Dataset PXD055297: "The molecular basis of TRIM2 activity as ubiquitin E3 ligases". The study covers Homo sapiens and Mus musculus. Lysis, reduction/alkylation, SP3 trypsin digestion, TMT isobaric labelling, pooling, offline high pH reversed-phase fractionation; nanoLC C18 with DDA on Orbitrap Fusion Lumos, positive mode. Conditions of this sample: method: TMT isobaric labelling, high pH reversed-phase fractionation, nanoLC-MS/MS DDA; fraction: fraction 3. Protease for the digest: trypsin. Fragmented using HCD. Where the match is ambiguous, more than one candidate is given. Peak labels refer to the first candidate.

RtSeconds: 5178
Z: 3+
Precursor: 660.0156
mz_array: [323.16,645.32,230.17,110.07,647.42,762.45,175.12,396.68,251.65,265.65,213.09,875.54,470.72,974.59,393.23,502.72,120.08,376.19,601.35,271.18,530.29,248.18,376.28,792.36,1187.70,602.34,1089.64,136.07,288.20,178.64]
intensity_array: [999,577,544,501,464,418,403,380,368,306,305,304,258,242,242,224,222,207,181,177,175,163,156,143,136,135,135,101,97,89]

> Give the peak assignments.
175.12 y1, 288.20 y2, 647.42 y5, 762.45 y6, 875.54 y7, 974.59 y8, 1089.64 y9, 393.23 b1, 530.29 b2, 265.65 b2++, 645.32 b3, 323.16 b3++, 792.36 b4, 396.68 b4++, 502.72 b6++, 271.18 y2-NH3, 213.09 internal PD, 376.19 internal IDF, 110.07 H immonium, 120.08 F immonium, 136.07 Y immonium, 230.17 whole tag

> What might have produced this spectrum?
{"(tmt)-YHDM(ox)PDVIDFLVLR": 0.99}

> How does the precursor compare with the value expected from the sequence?
The deviation from the calculated m/z of 660.0150 is +0.9 ppm.

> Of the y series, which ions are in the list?
y1, y2, y5, y6, y7, y8 and y9.

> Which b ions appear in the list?
b1, b2, b3, b4 and b6.